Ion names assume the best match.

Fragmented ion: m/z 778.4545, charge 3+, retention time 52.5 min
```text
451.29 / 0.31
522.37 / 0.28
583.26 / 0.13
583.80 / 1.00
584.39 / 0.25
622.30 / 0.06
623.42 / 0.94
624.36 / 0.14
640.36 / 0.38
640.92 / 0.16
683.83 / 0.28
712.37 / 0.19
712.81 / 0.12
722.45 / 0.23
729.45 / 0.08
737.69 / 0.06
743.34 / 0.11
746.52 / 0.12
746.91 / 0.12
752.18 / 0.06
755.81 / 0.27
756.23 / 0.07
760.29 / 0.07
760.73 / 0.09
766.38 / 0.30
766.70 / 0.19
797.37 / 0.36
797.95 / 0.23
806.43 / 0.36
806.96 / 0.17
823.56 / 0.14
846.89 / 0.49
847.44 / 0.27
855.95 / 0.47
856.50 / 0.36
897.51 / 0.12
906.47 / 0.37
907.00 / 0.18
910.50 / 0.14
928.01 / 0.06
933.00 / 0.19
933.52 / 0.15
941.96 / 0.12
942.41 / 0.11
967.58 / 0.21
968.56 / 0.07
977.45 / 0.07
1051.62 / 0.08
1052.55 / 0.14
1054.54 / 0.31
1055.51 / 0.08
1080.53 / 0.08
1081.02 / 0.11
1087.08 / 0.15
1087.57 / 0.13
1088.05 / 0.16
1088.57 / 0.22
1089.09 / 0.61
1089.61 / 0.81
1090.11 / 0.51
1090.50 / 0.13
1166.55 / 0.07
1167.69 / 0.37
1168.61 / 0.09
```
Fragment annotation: 451.29: y1; 522.37: y2; 623.42: y3; 722.45: y4; 823.56: y5; 910.50: y6; 967.58: y7; 1054.54: y8; 1167.69: y9; 737.69: b1; 1051.62: b4; 1166.55: b5; 583.80: b5++; 640.36: b6++; 683.83: b7++; 712.37: b8++; 755.81: b9++; 806.43: b10++; 855.95: b11++; 906.47: b12++; 941.96: b13++; 746.91: b9-H2O++; 897.51: b12-H2O++; 933.00: b13-H2O++; 624.36: y3 M+1; 968.56: y7 M+1; 1055.51: y8 M+1; 1168.61: y9 M+1
Candidate: [+304.2071]-K[+304.2071]ENADISGSTVTAK[+304.2071]
Conf.: 0.99
Runners-up: -
Mods: a TMTpro tag on the N-terminus, a TMTpro tag on K1 and a TMTpro tag on K14; Formula: C82[13C]21H176N20[15N]6O33; Share of listed intensity explained: 50%; Backbone bonds with an ion: 11 of 13; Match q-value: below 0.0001; Source protein: Organic hydroperoxide resistance protein (KY5_2484c, A0A291Q7C5); Organism: Streptomyces formicae; Precursor neutral mass: 2332.342 Da; Residues whose order the peaks leave open: E2-A4

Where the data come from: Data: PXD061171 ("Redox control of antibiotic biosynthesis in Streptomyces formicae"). Source organism: Streptomyces formicae. Recorded for this sample: material: whole-cell biomass; medium: SFM agar; time: 5 days growth. Proteins were subjected to digestion with trypsin. Peptides were fragmented with CID and the spectra were recorded on Orbitrap Eclipse. Expect fragment mass errors of up to 0.5 m/z.